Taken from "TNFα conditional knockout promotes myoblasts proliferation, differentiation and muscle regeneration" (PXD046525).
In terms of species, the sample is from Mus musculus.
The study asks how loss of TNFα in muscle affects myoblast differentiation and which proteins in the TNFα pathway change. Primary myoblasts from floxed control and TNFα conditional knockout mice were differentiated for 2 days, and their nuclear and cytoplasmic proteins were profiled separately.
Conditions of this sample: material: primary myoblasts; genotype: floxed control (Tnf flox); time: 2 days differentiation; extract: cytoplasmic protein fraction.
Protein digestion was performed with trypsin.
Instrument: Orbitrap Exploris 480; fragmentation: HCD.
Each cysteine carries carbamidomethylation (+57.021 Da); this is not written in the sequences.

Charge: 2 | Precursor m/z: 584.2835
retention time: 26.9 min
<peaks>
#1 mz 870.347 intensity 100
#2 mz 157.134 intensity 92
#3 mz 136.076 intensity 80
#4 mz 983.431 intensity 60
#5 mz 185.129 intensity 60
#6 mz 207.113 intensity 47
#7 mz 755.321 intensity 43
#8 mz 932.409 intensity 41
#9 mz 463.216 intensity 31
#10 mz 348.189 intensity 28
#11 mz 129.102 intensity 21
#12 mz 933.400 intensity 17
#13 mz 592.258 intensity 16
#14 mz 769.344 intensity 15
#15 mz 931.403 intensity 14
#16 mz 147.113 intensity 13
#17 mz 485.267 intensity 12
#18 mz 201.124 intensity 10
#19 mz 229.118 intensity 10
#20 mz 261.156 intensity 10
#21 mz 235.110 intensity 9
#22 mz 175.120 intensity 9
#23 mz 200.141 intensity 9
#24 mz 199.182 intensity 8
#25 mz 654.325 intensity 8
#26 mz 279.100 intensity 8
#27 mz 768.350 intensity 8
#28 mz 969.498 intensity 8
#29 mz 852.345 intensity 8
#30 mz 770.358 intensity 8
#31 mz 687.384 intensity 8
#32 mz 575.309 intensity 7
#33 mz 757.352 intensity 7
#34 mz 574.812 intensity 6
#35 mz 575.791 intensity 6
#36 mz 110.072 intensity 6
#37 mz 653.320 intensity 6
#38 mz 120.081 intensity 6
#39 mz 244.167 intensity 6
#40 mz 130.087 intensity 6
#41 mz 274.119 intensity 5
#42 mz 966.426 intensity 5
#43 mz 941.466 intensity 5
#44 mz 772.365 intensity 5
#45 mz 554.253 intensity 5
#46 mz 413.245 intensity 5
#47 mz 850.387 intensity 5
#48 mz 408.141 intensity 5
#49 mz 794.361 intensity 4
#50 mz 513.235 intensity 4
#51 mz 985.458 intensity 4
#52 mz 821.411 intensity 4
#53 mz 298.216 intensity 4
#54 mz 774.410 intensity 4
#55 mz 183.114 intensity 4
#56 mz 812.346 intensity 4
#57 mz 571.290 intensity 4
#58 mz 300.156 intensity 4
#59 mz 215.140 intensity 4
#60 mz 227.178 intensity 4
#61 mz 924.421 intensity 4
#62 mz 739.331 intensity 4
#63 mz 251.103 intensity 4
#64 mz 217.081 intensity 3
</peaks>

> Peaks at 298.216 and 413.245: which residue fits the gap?
The distance between the peaks is 115.029, which fits the residue mass of aspartate (D), 115.027.

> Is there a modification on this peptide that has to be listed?
Yes. Modification(s): deamidation on N7.

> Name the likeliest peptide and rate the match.
ALIDYEN[Deamidated]SNK
Match probability: 99%

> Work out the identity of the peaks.
y1-H2O (129.102) | y1-NH3 (130.087) | immonium Y (136.076) | y1 (147.113) | a2 (157.134) | b2 (185.129) | internal LI-CO (199.182) | internal ID-CO (201.124) | internal LI (227.178) | internal ID (229.118) | internal DY-CO (251.103) | y2 (261.156) | internal DY (279.100) | b3 (298.216) | y3 (348.189) | internal DYE (408.141) | b4 (413.245) | y4 (463.216) | y5 (592.258) | y6 (755.321) | y7-H2O (852.345) | y7 (870.347) | y8 (983.431)